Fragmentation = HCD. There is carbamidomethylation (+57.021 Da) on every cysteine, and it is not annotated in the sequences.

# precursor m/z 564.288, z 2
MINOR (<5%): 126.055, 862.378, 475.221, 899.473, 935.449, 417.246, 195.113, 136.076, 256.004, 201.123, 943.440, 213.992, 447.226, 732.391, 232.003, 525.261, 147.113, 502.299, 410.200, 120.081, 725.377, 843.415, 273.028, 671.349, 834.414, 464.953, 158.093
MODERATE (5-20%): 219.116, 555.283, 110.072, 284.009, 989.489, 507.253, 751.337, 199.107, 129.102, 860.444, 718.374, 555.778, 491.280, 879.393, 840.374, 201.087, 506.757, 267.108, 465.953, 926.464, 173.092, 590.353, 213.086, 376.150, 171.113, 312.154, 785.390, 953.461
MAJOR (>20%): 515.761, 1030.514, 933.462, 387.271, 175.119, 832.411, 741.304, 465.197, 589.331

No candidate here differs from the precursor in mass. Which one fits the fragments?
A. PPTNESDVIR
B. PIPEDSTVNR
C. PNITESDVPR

Option: A; peptide: PPTNESDVIR.

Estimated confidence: almost certain
Peak identities: 175.12: y1, 387.27: y3, 502.30: y4, 589.33: y5, 718.37: y6, 832.41: y7, 933.46: y8, 1030.51: y9, 515.76: y9^2+, 195.11: b2, 410.20: b4, 741.30: b7, 840.37: b8, 953.46: b9, 158.09: y1-NH3, 506.76: y9-H2O^2+, 507.25: y9-NH3^2+, 935.45: b9-H2O, 555.28: parent-H2O^2+, 555.78: parent-NH3^2+, 171.11: internal-PT-CO, 199.11: internal-PT